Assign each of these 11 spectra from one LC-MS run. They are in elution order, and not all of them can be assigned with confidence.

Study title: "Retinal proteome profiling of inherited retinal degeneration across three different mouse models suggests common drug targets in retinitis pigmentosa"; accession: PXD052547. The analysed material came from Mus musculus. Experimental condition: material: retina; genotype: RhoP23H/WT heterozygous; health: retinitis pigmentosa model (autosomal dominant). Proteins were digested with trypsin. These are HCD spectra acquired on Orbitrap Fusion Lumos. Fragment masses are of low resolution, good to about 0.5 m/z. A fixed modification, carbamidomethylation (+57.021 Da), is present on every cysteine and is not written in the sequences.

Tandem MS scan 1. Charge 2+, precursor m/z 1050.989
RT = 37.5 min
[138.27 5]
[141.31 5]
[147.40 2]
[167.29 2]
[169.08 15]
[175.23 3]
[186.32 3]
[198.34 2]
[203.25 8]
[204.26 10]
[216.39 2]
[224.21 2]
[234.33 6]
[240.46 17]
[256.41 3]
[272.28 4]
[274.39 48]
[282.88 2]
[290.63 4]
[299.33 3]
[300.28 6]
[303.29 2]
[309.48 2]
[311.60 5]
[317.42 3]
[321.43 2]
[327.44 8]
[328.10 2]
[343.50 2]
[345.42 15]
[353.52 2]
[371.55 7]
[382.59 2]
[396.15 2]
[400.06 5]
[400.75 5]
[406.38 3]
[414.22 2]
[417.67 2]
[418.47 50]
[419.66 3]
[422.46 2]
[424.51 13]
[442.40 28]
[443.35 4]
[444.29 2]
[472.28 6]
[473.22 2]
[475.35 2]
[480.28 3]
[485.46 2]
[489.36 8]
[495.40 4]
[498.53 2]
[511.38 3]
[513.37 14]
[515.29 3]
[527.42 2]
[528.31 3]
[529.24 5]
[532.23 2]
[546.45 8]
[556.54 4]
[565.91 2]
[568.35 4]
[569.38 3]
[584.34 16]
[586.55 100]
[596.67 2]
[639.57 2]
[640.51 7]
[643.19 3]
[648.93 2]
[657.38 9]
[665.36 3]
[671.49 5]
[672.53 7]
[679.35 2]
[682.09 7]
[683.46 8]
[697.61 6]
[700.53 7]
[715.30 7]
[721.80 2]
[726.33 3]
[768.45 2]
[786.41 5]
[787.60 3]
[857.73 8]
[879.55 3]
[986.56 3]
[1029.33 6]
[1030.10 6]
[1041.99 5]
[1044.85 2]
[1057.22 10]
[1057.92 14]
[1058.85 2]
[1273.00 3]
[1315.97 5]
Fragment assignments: [(586.55, "y6"), (418.47, "y4"), (274.39, "b3"), (442.40, "b5"), (584.34, "b7"), (345.42, "b4"), (1057.92, "y11"), (513.37, "b6"), (424.51, "b5-H2O"), (327.44, "b4-H2O"), (203.25, "b2"), (489.36, "y5"), (697.61, "y7-H2O"), (234.33, "y2"), (671.49, "b8"), (495.40, "b6-H2O"), (443.35, "b5 M+1"), (556.54, "a7"), (256.41, "b3-H2O"), (175.23, "a2"), (419.66, "y4 M+1"), (317.42, "a4"), (147.40, "y1"), (216.39, "y2-H2O"), (303.29, "y3-H2O"), (1058.85, "y11 M+1"), (321.43, "y3")]
Candidates, best first:
  SDAAPAASDSK[+43.0058]PSSAEPAPSSK | probable, 90%
Modified residues: carbamylation on K11
Protein match: Brain acid soluble protein 1 (Basp1, Q91XV3)
Organism: Mus musculus
Precursor neutral mass: 2099.963 Da

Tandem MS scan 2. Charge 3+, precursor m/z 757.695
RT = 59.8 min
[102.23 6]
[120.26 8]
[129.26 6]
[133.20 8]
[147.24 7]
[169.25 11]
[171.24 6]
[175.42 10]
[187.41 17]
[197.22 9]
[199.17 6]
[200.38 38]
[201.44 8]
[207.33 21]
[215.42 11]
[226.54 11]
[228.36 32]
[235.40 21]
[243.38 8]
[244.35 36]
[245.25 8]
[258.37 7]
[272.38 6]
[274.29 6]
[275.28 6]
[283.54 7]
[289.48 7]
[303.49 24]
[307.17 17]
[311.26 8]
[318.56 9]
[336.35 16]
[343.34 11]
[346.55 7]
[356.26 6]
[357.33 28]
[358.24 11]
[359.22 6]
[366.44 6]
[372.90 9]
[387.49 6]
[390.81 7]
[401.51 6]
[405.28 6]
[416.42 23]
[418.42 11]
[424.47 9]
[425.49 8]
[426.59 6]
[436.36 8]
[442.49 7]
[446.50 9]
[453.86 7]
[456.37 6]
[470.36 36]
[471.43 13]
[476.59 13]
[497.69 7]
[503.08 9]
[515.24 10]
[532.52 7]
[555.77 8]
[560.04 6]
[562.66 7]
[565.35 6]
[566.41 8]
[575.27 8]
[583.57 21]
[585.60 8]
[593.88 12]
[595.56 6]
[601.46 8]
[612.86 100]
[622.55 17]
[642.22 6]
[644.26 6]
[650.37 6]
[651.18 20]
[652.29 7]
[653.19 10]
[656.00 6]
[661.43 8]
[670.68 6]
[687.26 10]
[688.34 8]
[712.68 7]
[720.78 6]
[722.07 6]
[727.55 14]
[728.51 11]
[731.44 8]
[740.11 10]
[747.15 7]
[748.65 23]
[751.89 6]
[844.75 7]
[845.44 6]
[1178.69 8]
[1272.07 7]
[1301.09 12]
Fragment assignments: [(612.86, "y5"), (200.38, "a2"), (470.36, "b4"), (228.36, "b2"), (357.33, "b3"), (303.49, "y2"), (416.42, "y3"), (583.57, "b5"), (651.18, "b11++"), (622.55, "b10++"), (307.17, "y5++"), (727.55, "y6"), (471.43, "b4 M+1"), (175.42, "y1"), (844.75, "y14++"), (595.56, "y5-NH3")]
Candidates, best first:
  NIELICQENEGENDPVLQR at M+1 | uncertain, 40%
  NIELICQEN[+0.9840]EGENDPVLQR | outside chance, 25%
  NIELICQENEGEN[+0.9840]DPVLQR | outside chance, 10%
  NIELICQ[+0.9840]ENEGENDPVLQR | outside chance, 5%
Protein match: Microtubule-associated protein RP/EB family member 1 (Mapre1, Q61166)
Organism: Mus musculus
Precursor neutral mass: 2270.063 Da (M+1 peak)

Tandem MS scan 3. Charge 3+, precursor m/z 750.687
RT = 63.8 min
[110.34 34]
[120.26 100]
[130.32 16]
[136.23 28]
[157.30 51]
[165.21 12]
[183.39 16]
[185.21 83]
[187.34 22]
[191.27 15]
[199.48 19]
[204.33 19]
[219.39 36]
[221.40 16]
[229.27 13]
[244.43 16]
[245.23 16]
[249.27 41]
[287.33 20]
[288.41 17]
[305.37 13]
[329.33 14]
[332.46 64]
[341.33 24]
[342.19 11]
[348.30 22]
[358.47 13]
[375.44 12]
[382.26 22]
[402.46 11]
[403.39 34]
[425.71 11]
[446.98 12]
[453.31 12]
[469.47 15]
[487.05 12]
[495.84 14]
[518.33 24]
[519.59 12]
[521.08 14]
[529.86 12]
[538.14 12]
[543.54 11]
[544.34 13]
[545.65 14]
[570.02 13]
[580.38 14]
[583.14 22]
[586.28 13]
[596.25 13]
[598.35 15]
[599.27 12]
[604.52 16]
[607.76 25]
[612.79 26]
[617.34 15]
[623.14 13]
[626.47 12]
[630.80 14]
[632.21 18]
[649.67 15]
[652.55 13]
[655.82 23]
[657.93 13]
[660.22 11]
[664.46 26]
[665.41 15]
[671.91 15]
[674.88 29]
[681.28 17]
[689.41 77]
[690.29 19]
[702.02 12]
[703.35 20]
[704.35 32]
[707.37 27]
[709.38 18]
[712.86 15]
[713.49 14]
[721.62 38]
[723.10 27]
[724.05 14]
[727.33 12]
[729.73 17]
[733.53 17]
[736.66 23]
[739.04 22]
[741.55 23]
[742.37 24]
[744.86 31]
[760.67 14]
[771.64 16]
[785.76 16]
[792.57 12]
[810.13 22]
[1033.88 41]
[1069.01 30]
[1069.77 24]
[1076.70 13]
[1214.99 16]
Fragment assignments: [(120.26, "imm(F)"), (185.21, "b2"), (689.41, "y17+++"), (332.46, "b3"), (157.30, "a2"), (721.62, "y12++"), (403.39, "b4"), (110.34, "imm(H)"), (136.23, "imm(Y)"), (341.33, "y3"), (204.33, "y2"), (598.35, "y5"), (469.47, "y4"), (713.49, "y6"), (580.38, "y5-H2O"), (1076.70, "y9")]
Candidates, best first:
  LAFAYLEDLHSEFDEQHGK at M+1 | favoured, 65%
Precursor neutral mass: 2249.039 Da (M+1 peak)

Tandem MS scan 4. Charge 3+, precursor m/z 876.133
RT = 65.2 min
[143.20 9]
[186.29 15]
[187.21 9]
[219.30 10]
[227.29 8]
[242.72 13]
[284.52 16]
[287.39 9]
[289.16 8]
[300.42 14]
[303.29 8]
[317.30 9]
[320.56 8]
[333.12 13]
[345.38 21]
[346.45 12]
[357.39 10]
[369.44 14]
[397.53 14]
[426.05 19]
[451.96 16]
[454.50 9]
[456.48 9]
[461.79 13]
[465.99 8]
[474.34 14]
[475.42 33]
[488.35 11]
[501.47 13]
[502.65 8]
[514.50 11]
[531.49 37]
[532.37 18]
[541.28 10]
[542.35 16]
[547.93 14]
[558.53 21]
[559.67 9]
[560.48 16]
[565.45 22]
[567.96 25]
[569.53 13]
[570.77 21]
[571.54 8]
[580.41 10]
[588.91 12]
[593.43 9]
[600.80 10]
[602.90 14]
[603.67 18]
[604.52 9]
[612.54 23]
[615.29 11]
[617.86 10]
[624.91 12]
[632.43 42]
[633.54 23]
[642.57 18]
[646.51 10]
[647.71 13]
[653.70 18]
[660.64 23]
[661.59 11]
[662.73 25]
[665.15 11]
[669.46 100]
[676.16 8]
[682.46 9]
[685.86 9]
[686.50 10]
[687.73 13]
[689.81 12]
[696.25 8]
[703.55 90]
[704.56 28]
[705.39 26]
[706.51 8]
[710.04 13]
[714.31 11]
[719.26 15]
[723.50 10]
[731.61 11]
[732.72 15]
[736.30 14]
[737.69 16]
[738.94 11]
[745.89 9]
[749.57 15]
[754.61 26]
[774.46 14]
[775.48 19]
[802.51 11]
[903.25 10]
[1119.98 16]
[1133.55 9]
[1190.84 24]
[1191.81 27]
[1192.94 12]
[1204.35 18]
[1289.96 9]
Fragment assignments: [(703.55, "y7"), (632.43, "y6"), (531.49, "y5"), (475.42, "b9++"), (704.56, "y7 M+1"), (1190.84, "y12"), (565.45, "b5"), (345.38, "y3"), (474.34, "y4"), (802.51, "y8"), (686.50, "y7-NH3"), (723.50, "b7")]
Candidates, best first:
  SIHNLGTILTTNAVASETVATGEGLR at M+1 | uncertain, 45%
  SIHNLGTILTTN[+0.9840]AVASETVATGEGLR | uncertain, 40%
Deamidation and a 13C precursor both add about 1 Da.
Precursor neutral mass: 2625.377 Da (M+1 peak)

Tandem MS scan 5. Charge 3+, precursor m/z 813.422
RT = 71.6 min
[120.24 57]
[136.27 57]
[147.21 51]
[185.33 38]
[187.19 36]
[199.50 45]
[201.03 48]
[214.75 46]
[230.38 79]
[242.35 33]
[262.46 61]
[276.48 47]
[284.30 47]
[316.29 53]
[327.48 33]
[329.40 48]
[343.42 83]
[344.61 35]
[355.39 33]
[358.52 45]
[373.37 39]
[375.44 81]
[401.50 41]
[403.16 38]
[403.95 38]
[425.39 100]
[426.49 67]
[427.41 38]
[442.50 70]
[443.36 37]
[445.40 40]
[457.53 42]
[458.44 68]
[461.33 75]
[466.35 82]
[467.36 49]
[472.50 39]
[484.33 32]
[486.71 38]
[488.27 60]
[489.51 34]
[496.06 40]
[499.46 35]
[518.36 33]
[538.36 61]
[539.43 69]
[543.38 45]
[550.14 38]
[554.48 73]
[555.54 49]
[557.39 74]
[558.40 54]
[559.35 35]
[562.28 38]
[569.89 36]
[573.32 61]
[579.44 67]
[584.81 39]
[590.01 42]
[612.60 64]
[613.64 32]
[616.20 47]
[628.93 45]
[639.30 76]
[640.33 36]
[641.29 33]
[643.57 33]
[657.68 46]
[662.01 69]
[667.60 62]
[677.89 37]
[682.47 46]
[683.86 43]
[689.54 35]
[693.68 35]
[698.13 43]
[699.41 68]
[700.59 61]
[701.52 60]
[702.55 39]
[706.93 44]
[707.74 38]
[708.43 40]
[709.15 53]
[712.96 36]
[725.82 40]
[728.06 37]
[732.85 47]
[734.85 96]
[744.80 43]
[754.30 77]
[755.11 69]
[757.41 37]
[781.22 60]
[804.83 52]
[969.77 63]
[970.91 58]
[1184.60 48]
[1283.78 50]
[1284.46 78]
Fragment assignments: [(425.39, "y3"), (754.30, "y6"), (639.30, "y5"), (554.48, "b5"), (667.60, "b6"), (538.36, "y4"), (136.27, "imm(Y)"), (147.21, "y1"), (1283.78, "y11 or b12"), (706.93, "y12++"), (640.33, "y5 M+1"), (242.35, "b2"), (355.39, "b3")]
Candidates, best first:
  KLLAQLLGTSEEDSVVDTIYDK at M+1 | outside chance, 35%
  KLLAQ[+0.9840]LLGTSEEDSVVDTIYDK | outside chance, 20%
Deamidation and a 13C precursor both add about 1 Da.
Precursor neutral mass: 2437.244 Da (M+1 peak)

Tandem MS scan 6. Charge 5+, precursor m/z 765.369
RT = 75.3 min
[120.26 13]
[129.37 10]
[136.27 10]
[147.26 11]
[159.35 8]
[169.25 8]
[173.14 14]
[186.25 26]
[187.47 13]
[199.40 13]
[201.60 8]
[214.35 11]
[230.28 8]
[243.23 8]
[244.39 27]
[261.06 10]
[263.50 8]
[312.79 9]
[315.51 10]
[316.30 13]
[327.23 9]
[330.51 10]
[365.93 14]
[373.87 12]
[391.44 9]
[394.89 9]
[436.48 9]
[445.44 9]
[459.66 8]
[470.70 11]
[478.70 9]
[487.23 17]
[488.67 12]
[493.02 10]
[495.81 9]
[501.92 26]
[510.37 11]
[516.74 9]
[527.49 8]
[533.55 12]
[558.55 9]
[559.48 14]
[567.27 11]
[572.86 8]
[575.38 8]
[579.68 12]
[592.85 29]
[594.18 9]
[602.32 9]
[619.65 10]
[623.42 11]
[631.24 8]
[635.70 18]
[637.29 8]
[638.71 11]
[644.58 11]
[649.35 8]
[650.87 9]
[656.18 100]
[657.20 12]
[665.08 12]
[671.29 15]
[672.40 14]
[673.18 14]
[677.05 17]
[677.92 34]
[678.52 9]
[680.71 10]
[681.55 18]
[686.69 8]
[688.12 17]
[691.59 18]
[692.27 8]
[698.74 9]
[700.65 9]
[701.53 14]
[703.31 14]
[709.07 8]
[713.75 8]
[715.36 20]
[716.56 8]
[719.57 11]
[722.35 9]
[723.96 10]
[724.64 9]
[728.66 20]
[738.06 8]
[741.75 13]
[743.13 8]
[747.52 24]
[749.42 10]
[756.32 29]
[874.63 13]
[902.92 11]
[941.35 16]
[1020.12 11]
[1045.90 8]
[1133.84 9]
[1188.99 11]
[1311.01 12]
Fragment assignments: [(656.18, "b5-NH3"), (487.23, "b4"), (120.26, "imm(F)"), (657.20, "b5-NH3 M+1"), (1020.12, "y18++"), (719.57, "y6"), (147.26, "y1"), (136.27, "imm(Y)")]
Candidates, best first:
  NVCLWDTLISPGN[+0.9840]SLIHGFTCHDHGATVLQYAPK | uncertain, 40%
  NVCLWDTLISPGNSLIHGFTCHDHGATVLQ[+0.9840]YAPK | outside chance, 20%
  NVCLWDTLISPGNSLIHGFTCHDHGATVLQYAPK at M+1 | outside chance, 15%
Precursor neutral mass: 3821.809 Da

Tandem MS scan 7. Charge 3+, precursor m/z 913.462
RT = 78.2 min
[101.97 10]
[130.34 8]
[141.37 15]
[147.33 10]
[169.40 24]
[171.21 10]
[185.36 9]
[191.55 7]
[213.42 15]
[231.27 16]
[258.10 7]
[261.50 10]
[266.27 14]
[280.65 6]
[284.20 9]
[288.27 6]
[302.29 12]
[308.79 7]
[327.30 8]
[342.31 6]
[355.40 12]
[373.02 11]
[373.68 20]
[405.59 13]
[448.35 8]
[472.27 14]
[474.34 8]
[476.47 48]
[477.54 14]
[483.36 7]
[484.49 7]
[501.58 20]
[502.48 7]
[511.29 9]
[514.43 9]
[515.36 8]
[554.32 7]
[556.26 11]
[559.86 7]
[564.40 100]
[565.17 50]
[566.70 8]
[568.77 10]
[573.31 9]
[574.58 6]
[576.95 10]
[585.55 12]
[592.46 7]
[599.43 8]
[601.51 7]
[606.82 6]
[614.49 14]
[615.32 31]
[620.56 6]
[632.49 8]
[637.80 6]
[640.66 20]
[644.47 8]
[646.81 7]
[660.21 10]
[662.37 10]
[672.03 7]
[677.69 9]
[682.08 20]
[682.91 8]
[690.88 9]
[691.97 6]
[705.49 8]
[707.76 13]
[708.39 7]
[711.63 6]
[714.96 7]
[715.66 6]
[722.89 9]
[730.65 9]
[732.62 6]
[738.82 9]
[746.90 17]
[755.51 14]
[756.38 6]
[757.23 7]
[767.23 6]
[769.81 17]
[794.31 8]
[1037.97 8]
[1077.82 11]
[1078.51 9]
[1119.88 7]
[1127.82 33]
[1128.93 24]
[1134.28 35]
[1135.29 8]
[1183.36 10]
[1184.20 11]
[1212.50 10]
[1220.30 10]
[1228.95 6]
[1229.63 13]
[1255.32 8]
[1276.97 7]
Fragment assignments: [(564.40, "y10++"), (476.47, "b5"), (1127.82, "y10"), (615.32, "y11++"), (1128.93, "y10 M+1"), (169.40, "b2"), (373.68, "y3"), (640.66, "b12++"), (501.58, "y4"), (682.08, "b13-H2O++"), (769.81, "b8"), (141.37, "a2"), (266.27, "b3"), (614.49, "y5"), (755.51, "b14++"), (477.54, "b5 M+1"), (355.40, "y3-H2O"), (147.33, "y1"), (1183.36, "b22++"), (484.49, "y4-NH3"), (502.48, "y4 M+1"), (1228.95, "y11"), (711.63, "y6-H2O")]
Candidates, best first:
  APPPLPPVYSMETETPTAEDIQLLK at M+1 | outside chance, 20%
  APPPLPPVYSMETETPTAEDIQ[+0.9840]LLK | outside chance, 15%
Deamidation and a 13C precursor both add about 1 Da.
Precursor neutral mass: 2737.364 Da (M+1 peak)

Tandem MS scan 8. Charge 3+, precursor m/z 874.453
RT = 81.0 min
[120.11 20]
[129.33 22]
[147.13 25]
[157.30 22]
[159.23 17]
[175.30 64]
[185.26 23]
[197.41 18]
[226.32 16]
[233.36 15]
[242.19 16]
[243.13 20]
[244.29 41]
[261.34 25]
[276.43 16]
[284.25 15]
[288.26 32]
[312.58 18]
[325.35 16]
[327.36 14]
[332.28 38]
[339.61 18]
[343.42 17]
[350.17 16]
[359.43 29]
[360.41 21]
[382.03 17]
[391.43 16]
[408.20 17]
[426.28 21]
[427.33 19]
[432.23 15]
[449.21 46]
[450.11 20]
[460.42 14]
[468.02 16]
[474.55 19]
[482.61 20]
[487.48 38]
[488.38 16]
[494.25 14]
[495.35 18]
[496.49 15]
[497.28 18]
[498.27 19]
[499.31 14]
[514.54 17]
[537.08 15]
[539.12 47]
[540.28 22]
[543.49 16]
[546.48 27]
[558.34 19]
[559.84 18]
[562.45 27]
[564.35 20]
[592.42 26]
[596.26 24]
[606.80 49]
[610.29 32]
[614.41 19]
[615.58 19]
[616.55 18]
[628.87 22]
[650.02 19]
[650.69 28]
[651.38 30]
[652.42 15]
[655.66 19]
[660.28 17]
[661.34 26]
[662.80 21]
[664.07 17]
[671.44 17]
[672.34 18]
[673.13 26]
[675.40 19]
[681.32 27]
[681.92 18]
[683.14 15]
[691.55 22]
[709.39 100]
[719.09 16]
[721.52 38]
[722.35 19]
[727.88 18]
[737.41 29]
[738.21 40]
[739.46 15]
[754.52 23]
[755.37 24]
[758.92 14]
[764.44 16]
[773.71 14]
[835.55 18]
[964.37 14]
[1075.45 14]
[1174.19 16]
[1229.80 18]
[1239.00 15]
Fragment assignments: [(175.30, "y1"), (539.12, "y9++"), (244.29, "y4++"), (487.48, "y4"), (721.52, "y6"), (288.26, "y2"), (359.43, "y3"), (157.30, "y1-H2O"), (482.61, "y8++"), (722.35, "y6 M+1"), (835.55, "y7"), (242.19, "b3"), (488.38, "y4 M+1"), (327.36, "a4")]
Candidates, best first:
  GPSIALDTACSSSLLALQNAYQAIR at M+1 | favoured, 75%
  GPSIALDTACSSSLLALQ[+0.9840]NAYQAIR | outside chance, 10%
Deamidation and a 13C precursor both add about 1 Da.
Protein match: Fatty acid synthase (Fasn, P19096)
Organism: Mus musculus
Precursor neutral mass: 2620.337 Da (M+1 peak)

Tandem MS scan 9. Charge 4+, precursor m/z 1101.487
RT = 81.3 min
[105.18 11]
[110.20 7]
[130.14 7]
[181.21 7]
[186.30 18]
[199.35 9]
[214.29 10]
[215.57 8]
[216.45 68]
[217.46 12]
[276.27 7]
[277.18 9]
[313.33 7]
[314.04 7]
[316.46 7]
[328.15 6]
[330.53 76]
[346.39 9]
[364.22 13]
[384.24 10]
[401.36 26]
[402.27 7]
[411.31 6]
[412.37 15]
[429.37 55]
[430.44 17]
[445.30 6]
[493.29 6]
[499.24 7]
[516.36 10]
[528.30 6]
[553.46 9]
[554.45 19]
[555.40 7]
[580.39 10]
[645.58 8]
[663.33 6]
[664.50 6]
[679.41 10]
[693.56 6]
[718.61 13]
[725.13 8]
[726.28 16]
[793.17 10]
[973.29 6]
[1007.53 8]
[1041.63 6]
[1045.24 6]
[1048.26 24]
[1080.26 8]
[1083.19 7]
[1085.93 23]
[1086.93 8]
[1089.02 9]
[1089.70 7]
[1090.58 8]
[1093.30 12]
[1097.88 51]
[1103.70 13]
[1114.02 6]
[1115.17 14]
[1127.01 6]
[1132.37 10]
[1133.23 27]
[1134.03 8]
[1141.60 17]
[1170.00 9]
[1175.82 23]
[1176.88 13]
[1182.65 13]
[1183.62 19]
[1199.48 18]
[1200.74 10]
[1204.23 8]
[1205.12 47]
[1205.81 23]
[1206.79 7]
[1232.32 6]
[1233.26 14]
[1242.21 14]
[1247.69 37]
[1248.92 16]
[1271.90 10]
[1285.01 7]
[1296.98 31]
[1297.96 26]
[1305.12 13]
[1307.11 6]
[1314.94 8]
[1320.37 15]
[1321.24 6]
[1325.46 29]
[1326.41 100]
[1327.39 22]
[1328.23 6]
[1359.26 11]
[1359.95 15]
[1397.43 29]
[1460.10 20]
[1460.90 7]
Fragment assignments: [(330.53, "b3"), (216.45, "b2"), (429.37, "b4"), (1247.69, "y33+++"), (1296.98, "b24++"), (1325.46, "y35+++"), (401.36, "a4"), (1085.93, "y19++"), (554.45, "y4"), (1199.48, "y10"), (430.44, "b4 M+1"), (726.28, "y6"), (412.37, "b4-NH3"), (1182.65, "y21++ or y10-NH3"), (516.36, "b5"), (1090.58, "b10-NH3"), (555.40, "y4 M+1"), (313.33, "b3-NH3"), (1089.70, "b10-H2O"), (110.20, "imm(H)"), (276.27, "y2"), (1232.32, "y22++"), (1114.02, "y20++"), (663.33, "b6"), (411.31, "b4-H2O")]
Candidates, best first:
  SQNVSM[+15.9949]ESEVYDTPENIVHGSGSQLFDHVAECLGDFMEK at M+1 | favoured, 65%
  SQNVSM[+15.9949]ESEVYDTPEN[+0.9840]IVHGSGSQLFDHVAECLGDFMEK | outside chance, 15%
Precursor neutral mass: 4401.919 Da (M+1 peak)

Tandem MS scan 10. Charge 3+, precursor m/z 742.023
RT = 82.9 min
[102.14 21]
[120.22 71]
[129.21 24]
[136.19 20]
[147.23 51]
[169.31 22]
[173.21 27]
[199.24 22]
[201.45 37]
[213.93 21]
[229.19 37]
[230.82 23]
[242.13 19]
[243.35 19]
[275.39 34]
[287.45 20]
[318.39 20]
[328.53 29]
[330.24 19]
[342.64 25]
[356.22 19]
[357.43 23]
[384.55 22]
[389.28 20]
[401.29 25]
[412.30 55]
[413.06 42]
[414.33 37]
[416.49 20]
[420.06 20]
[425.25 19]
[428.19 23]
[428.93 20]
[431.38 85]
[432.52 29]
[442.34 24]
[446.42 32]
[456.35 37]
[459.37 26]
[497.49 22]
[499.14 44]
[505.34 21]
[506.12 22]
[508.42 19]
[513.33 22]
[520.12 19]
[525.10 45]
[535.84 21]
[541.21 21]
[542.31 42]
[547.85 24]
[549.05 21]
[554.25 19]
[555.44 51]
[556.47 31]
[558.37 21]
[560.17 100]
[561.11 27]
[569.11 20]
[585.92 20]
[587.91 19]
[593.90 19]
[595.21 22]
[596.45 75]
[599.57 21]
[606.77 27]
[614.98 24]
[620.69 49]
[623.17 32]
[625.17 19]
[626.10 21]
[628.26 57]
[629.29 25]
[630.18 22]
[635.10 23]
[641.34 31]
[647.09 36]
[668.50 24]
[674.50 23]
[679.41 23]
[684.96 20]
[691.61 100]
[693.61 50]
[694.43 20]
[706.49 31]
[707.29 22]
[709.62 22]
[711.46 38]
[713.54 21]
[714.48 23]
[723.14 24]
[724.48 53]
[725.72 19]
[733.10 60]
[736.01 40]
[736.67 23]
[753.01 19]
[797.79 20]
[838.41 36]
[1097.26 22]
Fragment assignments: [(691.61, "y6"), (560.17, "y5"), (431.38, "y4"), (120.22, "imm(F)"), (628.26, "b6"), (147.23, "y1"), (693.61, "b13++"), (736.01, "p-H2O+++"), (229.19, "b2"), (456.35, "b4"), (838.41, "y7"), (275.39, "y2"), (432.52, "y4 M+1"), (561.11, "y5 M+1"), (629.29, "b6 M+1"), (513.33, "b5")]
Candidates, best first:
  IDINGDGELSLEEFMEGVQK at M+1 | probable, 95%
Modified residues: none
Protein match: Guanylyl cyclase-activating protein 1 (Guca1a, P43081)
Organism: Mus musculus
Precursor neutral mass: 2223.047 Da (M+1 peak)

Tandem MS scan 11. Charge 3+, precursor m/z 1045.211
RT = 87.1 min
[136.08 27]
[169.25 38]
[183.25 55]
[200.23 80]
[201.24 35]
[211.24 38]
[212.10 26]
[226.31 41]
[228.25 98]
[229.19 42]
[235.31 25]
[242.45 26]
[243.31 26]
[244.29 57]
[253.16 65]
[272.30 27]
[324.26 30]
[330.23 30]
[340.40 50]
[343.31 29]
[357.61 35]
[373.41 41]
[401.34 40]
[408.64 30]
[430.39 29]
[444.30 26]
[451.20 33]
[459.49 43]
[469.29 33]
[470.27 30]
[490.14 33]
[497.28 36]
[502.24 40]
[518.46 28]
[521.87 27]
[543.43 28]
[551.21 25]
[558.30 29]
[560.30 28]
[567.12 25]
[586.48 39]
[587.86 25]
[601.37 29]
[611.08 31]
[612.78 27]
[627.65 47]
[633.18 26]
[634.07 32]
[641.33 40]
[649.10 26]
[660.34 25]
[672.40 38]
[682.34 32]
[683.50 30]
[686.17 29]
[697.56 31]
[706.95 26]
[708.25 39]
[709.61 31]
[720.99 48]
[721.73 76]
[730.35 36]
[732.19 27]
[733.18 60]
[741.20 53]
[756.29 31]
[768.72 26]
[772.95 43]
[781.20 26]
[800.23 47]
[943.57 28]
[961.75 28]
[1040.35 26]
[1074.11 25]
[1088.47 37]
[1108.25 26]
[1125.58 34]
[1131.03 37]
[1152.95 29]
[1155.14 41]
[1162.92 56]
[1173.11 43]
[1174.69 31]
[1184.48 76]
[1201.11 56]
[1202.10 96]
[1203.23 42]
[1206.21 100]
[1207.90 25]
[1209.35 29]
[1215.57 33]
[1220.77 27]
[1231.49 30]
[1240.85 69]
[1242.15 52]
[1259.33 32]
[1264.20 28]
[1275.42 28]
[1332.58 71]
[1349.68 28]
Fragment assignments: no ion series assigned
Candidates, best first: none found
Precursor neutral mass: 3132.611 Da